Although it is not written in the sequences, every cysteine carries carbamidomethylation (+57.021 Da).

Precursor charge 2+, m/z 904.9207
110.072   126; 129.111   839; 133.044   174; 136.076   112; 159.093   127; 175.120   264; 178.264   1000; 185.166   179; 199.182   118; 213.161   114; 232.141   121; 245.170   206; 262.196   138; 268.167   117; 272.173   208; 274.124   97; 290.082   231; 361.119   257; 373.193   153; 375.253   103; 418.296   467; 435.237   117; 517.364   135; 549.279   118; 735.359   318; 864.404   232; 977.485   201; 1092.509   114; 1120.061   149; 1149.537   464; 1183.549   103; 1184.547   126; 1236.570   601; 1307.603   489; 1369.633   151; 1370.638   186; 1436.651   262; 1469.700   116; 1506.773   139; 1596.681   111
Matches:
#1 VLCEASGDIEWNYPR (prob. 0.99)
Monoisotopic mass: 1807.8199 Da; Matched intensity: 53%; Order not fixed by the main ion series: V1-L2
Assigned peaks:
175.120  y1 +R
272.173  y2 +P
435.237  y3 +Y
549.279  y4 +N
735.359  y5 +W
864.404  y6 +E
977.485  y7 +I
1092.509  y8 +D
1149.537  y9 +G
1236.570  y10 +S
1307.603  y11 +A
1436.651  y12 +E
1596.681  y13 +C
213.161  b2 +VL
373.193  b3 +C
185.166  a2
274.124  int. LC
290.082  int. CE
361.119  int. CEA
133.044  imm. C(cam)
136.076  imm. Y
159.093  imm. W

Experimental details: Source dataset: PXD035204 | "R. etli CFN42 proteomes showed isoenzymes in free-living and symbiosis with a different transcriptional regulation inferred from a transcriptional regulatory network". Sample from Rhizobium etli CFN 42. Experimental condition: strain: CFN42; material: bacteroids from root nodules; setting: symbiosis with Phaseolus vulgaris; time: 18 days post-inoculation. Enzyme: trypsin. Peptides were fragmented with HCD and the spectra were recorded on LTQ.